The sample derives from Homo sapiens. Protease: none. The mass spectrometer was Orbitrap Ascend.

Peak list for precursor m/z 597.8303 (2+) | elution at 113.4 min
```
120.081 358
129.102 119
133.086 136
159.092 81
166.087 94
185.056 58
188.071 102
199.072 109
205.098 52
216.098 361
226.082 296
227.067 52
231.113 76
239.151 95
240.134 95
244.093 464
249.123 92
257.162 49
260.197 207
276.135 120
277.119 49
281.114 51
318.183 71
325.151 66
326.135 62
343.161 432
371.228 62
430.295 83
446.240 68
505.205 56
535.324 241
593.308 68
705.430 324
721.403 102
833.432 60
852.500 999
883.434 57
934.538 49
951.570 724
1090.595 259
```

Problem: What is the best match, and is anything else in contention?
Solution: NEVFGLFQKL [99%]

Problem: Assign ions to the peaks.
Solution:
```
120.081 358 Imm-F
129.102 119 none
133.086 136 none
159.092 81 none
166.087 94 none
185.056 58 none
188.071 102 none
199.072 109 none
205.098 52 int FG
216.098 361 a2
226.082 296 b2-H2O
227.067 52 b2-NH3
231.113 76 none
239.151 95 none
240.134 95 none
244.093 464 b2
249.123 92 none
257.162 49 int QK
260.197 207 y2
276.135 120 int FQ
277.119 49 none
281.114 51 none
318.183 71 int FGL
325.151 66 b3-H2O
326.135 62 b3-NH3
343.161 432 b3
371.228 62 y3-NH3
430.295 83 none
446.240 68 int GLFQ
505.205 56 none
535.324 241 y4
593.308 68 none
705.430 324 y6
721.403 102 none
833.432 60 none
852.500 999 y7
883.434 57 none
934.538 49 y8-NH3
951.570 724 y8
1090.595 259 none
```

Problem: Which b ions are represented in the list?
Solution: b2 and b3.